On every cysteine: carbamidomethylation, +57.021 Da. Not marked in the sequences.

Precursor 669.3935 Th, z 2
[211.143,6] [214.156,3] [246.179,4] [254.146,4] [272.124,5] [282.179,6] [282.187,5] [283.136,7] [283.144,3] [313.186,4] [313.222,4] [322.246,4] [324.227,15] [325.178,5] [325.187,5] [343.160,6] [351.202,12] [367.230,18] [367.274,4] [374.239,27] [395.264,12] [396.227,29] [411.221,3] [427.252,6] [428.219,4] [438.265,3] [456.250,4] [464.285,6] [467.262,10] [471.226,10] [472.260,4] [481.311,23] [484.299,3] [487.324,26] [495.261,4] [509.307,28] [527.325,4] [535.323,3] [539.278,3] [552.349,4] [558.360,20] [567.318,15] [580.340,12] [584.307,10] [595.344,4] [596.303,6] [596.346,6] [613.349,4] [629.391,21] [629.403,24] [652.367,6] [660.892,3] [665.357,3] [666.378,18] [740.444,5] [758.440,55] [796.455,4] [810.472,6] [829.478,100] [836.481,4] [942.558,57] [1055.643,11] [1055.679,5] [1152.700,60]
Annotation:
mz,ion
211.14,internal-PL
246.18,y2
272.12,internal-AEA
282.18,internal-APL
283.14,b4
313.19,internal-AAIG
324.23,internal-PLL
343.16,internal-AEAA
374.24,y4
395.26,internal-APLL
396.23,b5
427.25,internal-LLAE
481.31,a6
487.32,y5
509.31,b6
552.35,a7
558.36,y6
580.34,b7
595.34,internal-PLLAEA
629.40,y7
758.44,y8
829.48,y9
942.56,y10
1055.64,y11
1152.70,y12
Best match: GGAPLLAEAAIGAVK
Assignment confidence: 0.99
Other candidates: n/a
Mods: none; Theoretical neutral mass: 1336.7715 Da; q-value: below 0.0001; Protein: hydroxymethylpyrimidine kinase (CCNA_03331, A0A0H3CC24); Location: 115-129; Taxon: Caulobacter vibrioides; Precursor neutral mass: 1336.772 Da; Order not shown by the fragments: G1-A3, G12-A13, V14-K15

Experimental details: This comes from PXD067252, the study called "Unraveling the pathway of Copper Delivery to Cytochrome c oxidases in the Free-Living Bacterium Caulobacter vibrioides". The material is from Caulobacter vibrioides NA1000. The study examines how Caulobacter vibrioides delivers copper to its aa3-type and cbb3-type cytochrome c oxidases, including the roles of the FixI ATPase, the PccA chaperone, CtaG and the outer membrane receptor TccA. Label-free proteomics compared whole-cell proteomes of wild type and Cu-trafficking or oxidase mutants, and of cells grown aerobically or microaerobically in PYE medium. Sample details: strain: NA1000; material: whole cells. Digestion: trypsin. Spectra were acquired on timsTOF Pro.